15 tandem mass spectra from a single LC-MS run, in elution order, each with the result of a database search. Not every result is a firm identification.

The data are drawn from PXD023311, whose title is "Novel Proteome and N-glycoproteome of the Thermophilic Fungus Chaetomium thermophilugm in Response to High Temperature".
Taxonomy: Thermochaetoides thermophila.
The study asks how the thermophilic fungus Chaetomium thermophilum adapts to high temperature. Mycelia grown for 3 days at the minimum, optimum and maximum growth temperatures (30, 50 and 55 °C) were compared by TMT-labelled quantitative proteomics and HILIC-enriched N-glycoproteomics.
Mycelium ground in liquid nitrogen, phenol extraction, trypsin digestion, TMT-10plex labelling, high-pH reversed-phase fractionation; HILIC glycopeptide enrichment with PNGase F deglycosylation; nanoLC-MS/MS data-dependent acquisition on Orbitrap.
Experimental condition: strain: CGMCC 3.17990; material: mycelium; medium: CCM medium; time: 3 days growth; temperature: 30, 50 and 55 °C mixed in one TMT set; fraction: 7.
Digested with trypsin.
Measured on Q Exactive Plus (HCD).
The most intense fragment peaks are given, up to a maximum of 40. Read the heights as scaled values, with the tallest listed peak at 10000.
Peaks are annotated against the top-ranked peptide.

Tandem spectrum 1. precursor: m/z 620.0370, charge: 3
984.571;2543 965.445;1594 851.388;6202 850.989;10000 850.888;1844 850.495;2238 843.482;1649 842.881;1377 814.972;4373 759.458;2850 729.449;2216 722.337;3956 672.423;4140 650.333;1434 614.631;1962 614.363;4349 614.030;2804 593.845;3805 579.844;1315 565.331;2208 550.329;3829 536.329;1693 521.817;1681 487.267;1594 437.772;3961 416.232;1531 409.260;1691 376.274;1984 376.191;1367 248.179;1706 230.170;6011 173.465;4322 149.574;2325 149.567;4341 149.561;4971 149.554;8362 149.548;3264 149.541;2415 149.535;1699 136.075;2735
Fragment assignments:
whole tag 230.17
y1 376.27
b3++ 437.77
b5++ 550.33
b6++ 593.85
p-H2O+++ 614.03
p-NH3+++ 614.36
y4 672.42
y5 759.46
y7 984.57
Putative IDs:
1) (tmt)-TK(tmt)E(cam)PQSPAQK(tmt), weak
Observed mass: 1857.089 Da

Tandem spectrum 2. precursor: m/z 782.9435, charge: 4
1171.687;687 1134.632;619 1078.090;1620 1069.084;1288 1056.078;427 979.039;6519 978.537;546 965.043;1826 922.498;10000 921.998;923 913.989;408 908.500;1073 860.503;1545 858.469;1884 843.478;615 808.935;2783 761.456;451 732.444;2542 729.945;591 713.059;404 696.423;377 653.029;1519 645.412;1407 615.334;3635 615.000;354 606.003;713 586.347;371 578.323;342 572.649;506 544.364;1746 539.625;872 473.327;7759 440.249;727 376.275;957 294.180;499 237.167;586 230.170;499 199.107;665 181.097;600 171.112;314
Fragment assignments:
int PT-CO 171.11
int PT-H2O 181.10
int PT 199.11
whole tag 230.17
y2++ 237.17
y1 376.28
int QIPT 440.25
y2 473.33
b10+++ 539.63
y3 544.36
b11+++ 572.65
y9++ 586.35
b12+++ 615.33
y4 645.41
b13+++ 653.03
y5 732.44
b10++ 808.94
y6-NH3 843.48
b11++ 858.47
y6 860.50
b12-NH3++ 913.99
b12++ 922.50
b13++ 979.04
b15-H2O++ 1069.08
b15++ 1078.09
b16++ 1134.63
y9 1171.69
Putative IDs:
1) (tmt)-K(tmt)EETRPSTNDVQIPTIQSTAPK(tmt) with an M+1 precursor, very strong
PTMs: a TMT 6/10/11-plex tag on the N-terminus, a TMT 6/10/11-plex tag on K1 and a TMT 6/10/11-plex tag on K22
Calculated mass: 3126.7493 Da
Backbone bonds with an ion: 11 of 21
Protein match: Uncharacterized protein (CTHT_0032500, G0S574)
Residues: 353-374
Observed mass: 3127.745 Da (M+1 peak)

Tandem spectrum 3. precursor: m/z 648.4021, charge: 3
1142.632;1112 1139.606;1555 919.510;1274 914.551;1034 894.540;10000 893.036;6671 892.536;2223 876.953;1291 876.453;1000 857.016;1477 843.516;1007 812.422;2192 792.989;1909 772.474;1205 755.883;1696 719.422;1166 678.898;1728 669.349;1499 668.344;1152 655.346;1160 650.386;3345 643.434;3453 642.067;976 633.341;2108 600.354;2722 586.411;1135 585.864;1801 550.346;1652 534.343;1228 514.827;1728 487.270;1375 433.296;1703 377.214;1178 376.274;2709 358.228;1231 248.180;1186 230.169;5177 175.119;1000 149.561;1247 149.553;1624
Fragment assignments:
whole tag 230.17
b1 358.23
y1 376.27
b5++ 514.83
b6++ 550.35
b7++ 585.86
y3 586.41
p-H2O+++ 642.07
y4 643.43
b8++ 650.39
b9++ 678.90
y5 772.47
y11++ 792.99
y6 843.52
y7 914.55
Putative IDs:
1) (tmt)-QAIK(tmt)EAAEGPLK(tmt) with an M+1 precursor, very strong
PTMs: a TMT 6/10/11-plex tag on the N-terminus, a TMT 6/10/11-plex tag on K4 and a TMT 6/10/11-plex tag on K12
Calculated mass: 1941.1867 Da
Backbone bonds with an ion: 7 of 11
Protein match: Glyceraldehyde-3-phosphate dehydrogenase (CTHT_0004880, G0RXZ8)
Residues: 259-270
Observed mass: 1942.184 Da (M+1 peak)

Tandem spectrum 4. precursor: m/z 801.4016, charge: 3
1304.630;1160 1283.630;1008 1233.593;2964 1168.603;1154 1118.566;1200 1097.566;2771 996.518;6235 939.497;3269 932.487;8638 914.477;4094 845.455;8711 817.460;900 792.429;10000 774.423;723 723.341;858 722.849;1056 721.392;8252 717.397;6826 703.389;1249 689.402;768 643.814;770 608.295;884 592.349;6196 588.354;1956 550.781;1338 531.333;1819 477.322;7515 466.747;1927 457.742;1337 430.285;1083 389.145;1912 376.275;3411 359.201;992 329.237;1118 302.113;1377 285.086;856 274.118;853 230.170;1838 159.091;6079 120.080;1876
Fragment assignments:
Imm-F 120.08
Imm-W 159.09
whole tag 230.17
int SW 274.12
int WD 302.11
b1 329.24
y1 376.28
int SWD 389.15
b2 430.29
y2 477.32
b3 531.33
b4 588.35
y3 592.35
a5 689.40
b5 717.40
y4 721.39
y5-H2O 774.42
y5 792.43
a6 817.46
b6 845.46
b7-H2O 914.48
b7 932.49
y6 939.50
y7 996.52
y8 1097.57
b8 1118.57
y9 1168.60
b9 1233.59
y10 1283.63
b10 1304.63
Putative IDs:
1) (tmt)-VTTGEQSWDATGFAEDTK(tmt) with an M+1 precursor, very strong
PTMs: a TMT 6/10/11-plex tag on the N-terminus and a TMT 6/10/11-plex tag on K18
Calculated mass: 2400.1851 Da
Backbone bonds with an ion: 17 of 17
Protein match: Aminopeptidase (CTHT_0020550, G0S3C8)
Residues: 61-78
Observed mass: 2401.183 Da (M+1 peak)

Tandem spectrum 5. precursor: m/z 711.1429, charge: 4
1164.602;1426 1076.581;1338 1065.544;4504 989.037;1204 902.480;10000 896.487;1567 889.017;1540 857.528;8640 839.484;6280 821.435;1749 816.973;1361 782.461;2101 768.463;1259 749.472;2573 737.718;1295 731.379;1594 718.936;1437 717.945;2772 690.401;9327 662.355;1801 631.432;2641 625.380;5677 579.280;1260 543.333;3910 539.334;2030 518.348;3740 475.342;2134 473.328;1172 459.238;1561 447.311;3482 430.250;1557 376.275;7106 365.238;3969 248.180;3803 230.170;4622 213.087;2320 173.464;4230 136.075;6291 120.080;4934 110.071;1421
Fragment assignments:
Imm-F 120.08
Imm-Y 136.08
int PD 213.09
whole tag 230.17
y1 376.28
b2 430.25
y2 447.31
y3 518.35
b3 543.33
y4 631.43
b4 690.40
y9++ 782.46
int NE(cam)K(tmt)Y 821.44
y10++ 839.48
y6 857.53
y11++ 889.02
b6 902.48
b7 1065.54
y14++ 1076.58
b8 1164.60
Putative IDs:
1) (tmt)-AEIFPDYVNE(cam)K(tmt)YPELAAK(tmt), moderate
Observed mass: 2840.542 Da

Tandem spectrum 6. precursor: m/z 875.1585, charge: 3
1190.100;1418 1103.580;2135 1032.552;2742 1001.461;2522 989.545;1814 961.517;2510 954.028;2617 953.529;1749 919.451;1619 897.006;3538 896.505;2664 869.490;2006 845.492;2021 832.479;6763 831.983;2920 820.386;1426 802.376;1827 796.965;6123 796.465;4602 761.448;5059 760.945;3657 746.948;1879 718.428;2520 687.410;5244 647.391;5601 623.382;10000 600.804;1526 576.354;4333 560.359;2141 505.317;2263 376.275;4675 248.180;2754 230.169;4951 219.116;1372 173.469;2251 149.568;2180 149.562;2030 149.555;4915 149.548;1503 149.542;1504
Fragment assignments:
whole tag 230.17
y1 376.28
y2 505.32
y3 576.35
b6++ 623.38
y4 647.39
b7++ 687.41
y5 718.43
b8++ 760.95
b8++ M+1 761.45
b9++ 796.47
b9++ M+1 796.97
b10++ 831.98
p-NH3+++ 869.49
b11++ 896.51
b11++ M+1 897.01
b12++ 953.53
b12++ M+1 954.03
y7 961.52
y8 1032.55
y9 1103.58
Putative IDs:
1) (tmt)-LK(tmt)YPLD(cam)QFAAENAAAEK(tmt), moderate
Observed mass: 2622.454 Da

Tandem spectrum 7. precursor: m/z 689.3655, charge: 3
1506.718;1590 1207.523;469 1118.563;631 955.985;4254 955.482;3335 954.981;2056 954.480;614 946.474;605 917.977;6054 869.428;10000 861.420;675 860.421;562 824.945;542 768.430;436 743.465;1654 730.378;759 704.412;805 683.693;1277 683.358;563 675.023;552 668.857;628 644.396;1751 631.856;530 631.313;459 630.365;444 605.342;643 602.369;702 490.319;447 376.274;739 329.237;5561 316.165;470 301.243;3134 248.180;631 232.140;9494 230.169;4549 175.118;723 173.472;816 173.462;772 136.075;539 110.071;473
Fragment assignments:
y1 175.12
whole tag 230.17
y2 232.14
a1 301.24
int PFA 316.17
b1 329.24
y6 631.31
b4 644.40
p-H2O+++ 683.36
p-NH3+++ 683.69
y7 730.38
b5 743.47
y17-H2O++ 860.42
y17++ 869.43
y12-NH3 1207.52
Putative IDs:
1) (tmt)-VPFAVVGANTEVVNADGR, carrying a sodium ion in place of a proton (+21.982 Da) at an undetermined site, weak
Observed mass: 2065.075 Da

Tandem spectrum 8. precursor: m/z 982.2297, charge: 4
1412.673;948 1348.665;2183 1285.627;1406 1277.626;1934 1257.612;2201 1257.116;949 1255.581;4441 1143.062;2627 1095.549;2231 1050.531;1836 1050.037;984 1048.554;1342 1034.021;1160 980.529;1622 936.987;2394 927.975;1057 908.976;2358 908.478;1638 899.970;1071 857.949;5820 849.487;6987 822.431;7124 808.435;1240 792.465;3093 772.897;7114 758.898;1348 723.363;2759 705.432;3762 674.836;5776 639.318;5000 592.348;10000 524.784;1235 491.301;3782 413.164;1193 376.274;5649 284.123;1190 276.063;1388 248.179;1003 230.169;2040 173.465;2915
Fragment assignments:
whole tag 230.17
int C(cam)D 276.06
int DAP 284.12
y1 376.27
int PEGE 413.16
y2 491.30
b7++ 524.78
y3 592.35
b9++ 639.32
b10++ 674.84
y4 705.43
b11++ 723.36
b12++ 772.90
y5 792.47
b13++ 822.43
y6 849.49
b14++ 857.95
b15++ 908.48
b15++ M+1 908.98
b16-H2O++ 927.98
b16++ 936.99
y7 980.53
b7 1048.55
b18++ 1050.04
b18++ M+1 1050.53
y8 1095.55
b20++ 1143.06
y9 1255.58
b22++ 1257.12
b22++ M+1 1257.61
b9 1277.63
b23++ 1285.63
b10 1348.67
Putative IDs:
1) (tmt)-RLETFGDNDAPVVATGPEGEIDGVC(cam)DMGSLTDK(tmt) with an M+2 precursor, very strong
PTMs: a TMT 6/10/11-plex tag on the N-terminus, carbamidomethylation on C25 and a TMT 6/10/11-plex tag on K33
Calculated mass: 3922.8970 Da
Backbone bonds with an ion: 22 of 32
Protein match: 3-phytase (CTHT_0069970, G0SHG8)
Residues: 85-117
Observed mass: 3924.890 Da (M+2 peak)

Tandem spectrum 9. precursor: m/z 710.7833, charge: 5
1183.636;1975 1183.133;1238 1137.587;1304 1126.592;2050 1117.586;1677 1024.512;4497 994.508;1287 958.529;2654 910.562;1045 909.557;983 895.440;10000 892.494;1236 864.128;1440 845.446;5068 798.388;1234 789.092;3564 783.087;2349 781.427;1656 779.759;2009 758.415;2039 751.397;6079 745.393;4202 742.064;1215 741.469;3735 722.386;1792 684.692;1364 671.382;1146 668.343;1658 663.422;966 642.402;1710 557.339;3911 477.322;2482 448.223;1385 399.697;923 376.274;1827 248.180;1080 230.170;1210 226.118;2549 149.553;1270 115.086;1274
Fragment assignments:
whole tag 230.17
y5 557.34
y6 671.38
b14+++ 684.69
b15+++ 722.39
b16+++ 751.40
y7 758.42
b17+++ 789.09
y8 845.45
b19+++ 864.13
y9 958.53
b16-H2O++ 1117.59
b16++ 1126.59
b17++ 1183.13
y11 1183.64
Putative IDs:
1) (tmt)-LDK(tmt)DSSGTIDREEFLSLPQISSNPLATR with an M+2 precursor, strong
PTMs: a TMT 6/10/11-plex tag on the N-terminus and a TMT 6/10/11-plex tag on K3
Calculated mass: 3546.8935 Da
Backbone bonds with an ion: 9 of 27
Protein match: Calcineurin subunit B (CTHT_0067720, G0SGV6)
Residues: 33-60
Observed mass: 3548.880 Da (M+2 peak)

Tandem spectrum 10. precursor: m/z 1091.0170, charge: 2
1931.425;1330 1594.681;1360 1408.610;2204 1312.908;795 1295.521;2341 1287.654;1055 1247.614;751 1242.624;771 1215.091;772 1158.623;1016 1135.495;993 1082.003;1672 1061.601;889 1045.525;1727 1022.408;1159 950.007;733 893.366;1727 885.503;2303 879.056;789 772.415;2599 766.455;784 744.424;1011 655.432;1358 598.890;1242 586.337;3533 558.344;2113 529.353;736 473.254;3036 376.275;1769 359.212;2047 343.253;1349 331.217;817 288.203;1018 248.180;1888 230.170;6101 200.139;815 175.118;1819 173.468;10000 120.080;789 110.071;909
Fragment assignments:
y1 175.12
whole tag 230.17
a1 331.22
b1 359.21
b2 473.25
a3 558.34
b3 586.34
a4 744.42
b4 772.42
b5 885.50
y8 893.37
y9 1022.41
b6 1045.53
p-NH3++ 1082.00
y10 1135.50
b7 1158.62
b8 1287.65
y11 1295.52
y12 1408.61
y13 1594.68
Putative IDs:
1) (tmt)-ENLWLC(cam)LEC(cam)GNLGC(cam)GR with an M+1 precursor, very strong
PTMs: a TMT 6/10/11-plex tag on the N-terminus, carbamidomethylation on C6, carbamidomethylation on C9 and carbamidomethylation on C14
Calculated mass: 2179.0176 Da
Backbone bonds with an ion: 9 of 15
Protein match: Ubiquitin carboxyl-terminal hydrolase (CTHT_0047410, G0S9W4)
Residues: 180-195
Observed mass: 2180.019 Da (M+1 peak)

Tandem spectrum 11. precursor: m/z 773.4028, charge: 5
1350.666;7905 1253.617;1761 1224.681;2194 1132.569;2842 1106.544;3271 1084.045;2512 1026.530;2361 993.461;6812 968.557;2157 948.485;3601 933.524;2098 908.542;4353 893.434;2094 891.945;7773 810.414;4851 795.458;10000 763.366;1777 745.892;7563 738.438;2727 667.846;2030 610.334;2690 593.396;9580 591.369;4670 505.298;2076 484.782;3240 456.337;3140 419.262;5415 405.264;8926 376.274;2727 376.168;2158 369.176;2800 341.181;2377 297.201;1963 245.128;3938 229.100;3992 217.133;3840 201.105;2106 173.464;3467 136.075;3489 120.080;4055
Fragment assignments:
Imm-F 120.08
Imm-Y 136.08
int PM-CO 201.11
int FP-CO 217.13
int PM 229.10
int FP 245.13
int PN(deam)GV 369.18
int PMF 376.17
b3 591.37
y8++ 610.33
y9++ 667.85
b4 738.44
y11++ 745.89
b5 795.46
y12++ 810.41
y13++ 891.95
b6 908.54
y14++ 948.49
y16++ 1026.53
y17++ 1084.05
y18++ 1132.57
b9 1224.68
Putative IDs:
1) (tmt)-TFIFGITSQPMFPN(deam)GVIYEGVDEFEGK(tmt)PQR, strong
2) (tmt)-TFIFGITSQPMFPNGVIYEGVDEFEGK(tmt)PQR with an M+1 precursor, very weak
Deamidation and a 13C precursor both add about 1 Da.
PTMs: a TMT 6/10/11-plex tag on the N-terminus, deamidation on N14 and a TMT 6/10/11-plex tag on K27
Calculated mass: 3861.9693 Da
Precursor error: +2.1 ppm
Backbone bonds with an ion: 14 of 29
Protein match: Indoleamine 2,3-dioxygenase-like protein (CTHT_0051700, G0SDG5)
Residues: 270-299
Observed mass: 3861.978 Da

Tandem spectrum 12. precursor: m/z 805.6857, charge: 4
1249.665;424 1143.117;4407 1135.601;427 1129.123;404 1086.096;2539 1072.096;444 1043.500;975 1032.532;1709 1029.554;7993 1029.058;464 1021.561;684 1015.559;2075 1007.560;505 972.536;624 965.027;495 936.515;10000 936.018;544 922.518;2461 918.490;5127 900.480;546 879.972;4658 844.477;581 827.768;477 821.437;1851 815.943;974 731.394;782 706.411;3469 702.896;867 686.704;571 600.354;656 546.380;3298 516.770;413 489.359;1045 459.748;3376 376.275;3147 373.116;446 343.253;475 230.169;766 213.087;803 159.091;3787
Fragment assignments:
Imm-W 159.09
int PD 213.09
whole tag 230.17
b1 343.25
int PDC(cam) 373.12
y1 376.28
y6++ 459.75
y2 489.36
y7++ 516.77
y3 546.38
b3 600.35
b9++ 702.90
y4 706.41
b4 731.39
b11++ 815.94
y5 821.44
b5 844.48
b12++ 879.97
y6-H2O 900.48
y6 918.49
b13++ 936.52
b6 972.54
y7 1032.53
b7 1135.60
Putative IDs:
1) (tmt)-IQEMLQYLRPEQLW(ox)INPDC(cam)GLK(tmt) with an M+1 precursor, very strong
PTMs: a TMT 6/10/11-plex tag on the N-terminus, oxidation on W14, carbamidomethylation on C19 and a TMT 6/10/11-plex tag on K22
Calculated mass: 3217.7034 Da
Backbone bonds with an ion: 17 of 21
Protein match: 5-methyltetrahydropteroyltriglutamate--homocysteine S-methyltransferase (CTHT_0023250, G0S4R4)
Residues: 719-740
Observed mass: 3218.714 Da (M+1 peak)

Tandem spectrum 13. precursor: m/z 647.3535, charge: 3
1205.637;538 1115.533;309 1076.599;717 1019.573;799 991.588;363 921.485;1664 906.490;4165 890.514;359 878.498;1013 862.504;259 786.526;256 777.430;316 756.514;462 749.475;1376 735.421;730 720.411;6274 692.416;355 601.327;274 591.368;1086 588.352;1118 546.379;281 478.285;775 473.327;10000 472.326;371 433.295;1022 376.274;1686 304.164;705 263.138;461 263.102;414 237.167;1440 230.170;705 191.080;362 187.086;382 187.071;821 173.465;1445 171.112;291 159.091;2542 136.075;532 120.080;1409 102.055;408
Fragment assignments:
Imm-E 102.06
Imm-F 120.08
Imm-W 159.09
int IG 171.11
int GQ(deam) 187.07
whole tag 230.17
y2++ 237.17
int FD 263.10
y1 376.27
y2 473.33
b2 478.29
y3 588.35
b3 591.37
a4 692.42
b4 720.41
y4 735.42
a5 878.50
b5 906.49
y6 921.49
b6 1019.57
b7 1076.60
b8 1205.64
Putative IDs:
1) (tmt)-TFIEWIGQ(deam)FDPK(tmt), very strong
PTMs: a TMT 6/10/11-plex tag on the N-terminus, deamidation on Q8 and a TMT 6/10/11-plex tag on K12
Calculated mass: 1939.0497 Da
Precursor error: -5.7 ppm
Backbone bonds with an ion: 10 of 11
Protein match: Rab GDP dissociation inhibitor (CTHT_0029670, G0S8F2)
Residues: 152-163
Observed mass: 1939.039 Da

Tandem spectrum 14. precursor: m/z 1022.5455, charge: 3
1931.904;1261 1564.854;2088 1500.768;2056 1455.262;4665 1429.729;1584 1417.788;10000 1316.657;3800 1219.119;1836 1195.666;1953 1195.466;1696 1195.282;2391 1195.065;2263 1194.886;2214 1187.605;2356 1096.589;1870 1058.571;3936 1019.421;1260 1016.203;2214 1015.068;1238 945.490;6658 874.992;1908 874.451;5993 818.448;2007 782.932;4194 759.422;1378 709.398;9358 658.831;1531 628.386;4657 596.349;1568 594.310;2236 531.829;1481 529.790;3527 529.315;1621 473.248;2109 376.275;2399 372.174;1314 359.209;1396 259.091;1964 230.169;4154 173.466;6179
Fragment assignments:
whole tag 230.17
int EE 259.09
b1 359.21
int LEE 372.17
y1 376.28
b3 529.32
y5++ 531.83
y6++ 596.35
b4 628.39
y8++ 709.40
b5 759.42
y9++ 782.93
y10++ 818.45
b6 874.45
y11++ 874.99
b7 945.49
p-H2O+++ 1016.20
b8 1058.57
b9 1187.61
y17++ 1219.12
b10 1316.66
y8 1417.79
b11 1429.73
b12 1500.77
y9 1564.85
Putative IDs:
1) (tmt)-EGLVMDALEELAFPEEAK(tmt)EEK(tmt) with an M+1 precursor, very strong
PTMs: a TMT 6/10/11-plex tag on the N-terminus, a TMT 6/10/11-plex tag on K18 and a TMT 6/10/11-plex tag on K21
Calculated mass: 3063.6295 Da
Backbone bonds with an ion: 15 of 20
Protein match: Methyltransferase domain-containing protein (CTHT_0046990, G0S9S5)
Residues: 404-424
Observed mass: 3064.615 Da (M+1 peak)

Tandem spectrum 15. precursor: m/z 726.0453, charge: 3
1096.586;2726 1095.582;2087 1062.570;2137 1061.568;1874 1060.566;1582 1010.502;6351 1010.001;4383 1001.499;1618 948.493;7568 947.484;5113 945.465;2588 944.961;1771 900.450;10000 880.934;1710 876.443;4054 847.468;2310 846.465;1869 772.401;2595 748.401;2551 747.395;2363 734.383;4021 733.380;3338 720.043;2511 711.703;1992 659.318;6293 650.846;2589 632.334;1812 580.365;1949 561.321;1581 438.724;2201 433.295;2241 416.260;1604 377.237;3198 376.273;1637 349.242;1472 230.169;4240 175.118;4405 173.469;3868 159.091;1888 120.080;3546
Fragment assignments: none made
Putative IDs: not identified
Observed mass: 2175.114 Da